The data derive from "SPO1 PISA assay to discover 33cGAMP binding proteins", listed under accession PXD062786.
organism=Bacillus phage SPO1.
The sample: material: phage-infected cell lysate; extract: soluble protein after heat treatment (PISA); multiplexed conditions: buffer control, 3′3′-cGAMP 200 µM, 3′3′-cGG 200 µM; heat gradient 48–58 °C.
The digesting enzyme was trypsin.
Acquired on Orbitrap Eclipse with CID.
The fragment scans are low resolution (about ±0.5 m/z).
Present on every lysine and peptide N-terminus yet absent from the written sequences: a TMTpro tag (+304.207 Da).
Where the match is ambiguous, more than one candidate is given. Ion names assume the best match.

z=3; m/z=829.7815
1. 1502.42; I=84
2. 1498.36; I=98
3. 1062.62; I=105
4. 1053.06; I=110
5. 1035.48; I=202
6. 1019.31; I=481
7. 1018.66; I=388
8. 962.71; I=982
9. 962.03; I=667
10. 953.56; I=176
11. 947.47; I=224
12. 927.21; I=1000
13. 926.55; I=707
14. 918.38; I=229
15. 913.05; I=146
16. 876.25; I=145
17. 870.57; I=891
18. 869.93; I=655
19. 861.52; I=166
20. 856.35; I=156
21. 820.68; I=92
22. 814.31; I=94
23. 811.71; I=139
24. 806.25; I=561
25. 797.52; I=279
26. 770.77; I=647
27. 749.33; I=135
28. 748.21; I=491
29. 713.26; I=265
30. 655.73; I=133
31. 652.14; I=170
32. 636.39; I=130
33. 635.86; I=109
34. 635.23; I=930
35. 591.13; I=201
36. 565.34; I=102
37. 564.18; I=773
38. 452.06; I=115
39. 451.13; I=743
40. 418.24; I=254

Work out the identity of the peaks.
451.13 y1 +K
564.18 y2 +L
635.23 y3 +A
748.21 y4 +L
876.25 y5 +Q
947.47 y6 +A
1062.62 y7 +D
1035.48 y16²⁺
418.24 b1 +L
652.14 b3 +PH
591.13 b8²⁺
655.73 b9²⁺ +E
713.26 b10²⁺ +D
770.77 b11²⁺ +D
806.25 b12²⁺ +A
870.57 b13²⁺ +Q
927.21 b14²⁺ +L
962.71 b15²⁺ +A
1019.31 b16²⁺ +L
953.56 b15-H2O²⁺
452.06 y1 isotope
565.34 y2 isotope
749.33 y4 isotope

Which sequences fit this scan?
* LPHGTQQDEDDAQLALK, high

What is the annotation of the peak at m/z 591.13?
The identity of the m/z 591.13 peak is b8²⁺: the first 8 residues (LPHGTQQD), charge 2+.

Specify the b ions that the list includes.
b1, b3, b8, b9, b10, b11, b12, b13, b14, b15 and b16.

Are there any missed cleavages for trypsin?
Zero.

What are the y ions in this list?
y1, y2, y3, y4, y5, y6, y7 and y16.